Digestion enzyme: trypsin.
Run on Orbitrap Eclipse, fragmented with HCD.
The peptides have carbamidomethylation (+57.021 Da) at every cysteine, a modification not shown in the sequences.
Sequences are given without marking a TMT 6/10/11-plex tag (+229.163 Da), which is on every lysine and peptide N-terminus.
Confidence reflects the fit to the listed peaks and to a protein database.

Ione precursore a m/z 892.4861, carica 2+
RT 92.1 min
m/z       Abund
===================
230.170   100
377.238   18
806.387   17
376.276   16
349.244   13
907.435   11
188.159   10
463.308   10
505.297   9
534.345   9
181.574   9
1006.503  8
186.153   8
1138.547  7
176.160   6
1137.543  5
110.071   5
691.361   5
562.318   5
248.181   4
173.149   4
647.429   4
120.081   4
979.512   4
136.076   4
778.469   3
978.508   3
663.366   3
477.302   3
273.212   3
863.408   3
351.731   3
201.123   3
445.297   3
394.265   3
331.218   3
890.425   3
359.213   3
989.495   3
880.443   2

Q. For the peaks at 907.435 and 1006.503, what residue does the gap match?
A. A difference of 99.068 is observed; it matches valine (V), residue mass 99.068.

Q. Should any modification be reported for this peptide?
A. No.

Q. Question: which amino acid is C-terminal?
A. Lysine, written K.

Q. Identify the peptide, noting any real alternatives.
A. {"FQGEDTVMIASK": "secure"}

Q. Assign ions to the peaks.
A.
- y1, 376.276
- y2, 463.308
- y3, 534.345
- y4, 647.429
- y5, 778.469
- b1, 377.238
- b2, 505.297
- b3, 562.318
- b4, 691.361
- b5, 806.387
- b6, 907.435
- b7, 1006.503
- b8, 1137.543
- y2-H2O, 445.297
- a1, 349.244
- a2, 477.302
- a4, 663.366
- a7, 978.508
- int. TV, 201.123
- immonium F, 120.081
- intact tag, 230.170
- a7 13C, 979.512

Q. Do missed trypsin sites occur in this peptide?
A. Missed cleavages: none.

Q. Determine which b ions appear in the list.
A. b1, b2, b3, b4, b5, b6, b7 and b8.

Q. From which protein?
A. Kinesin-1 heavy chain (Kif5b, Q61768), residues 33 to 44.

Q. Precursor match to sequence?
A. The calculated m/z comes out at 892.4869, for an error of -0.9 ppm.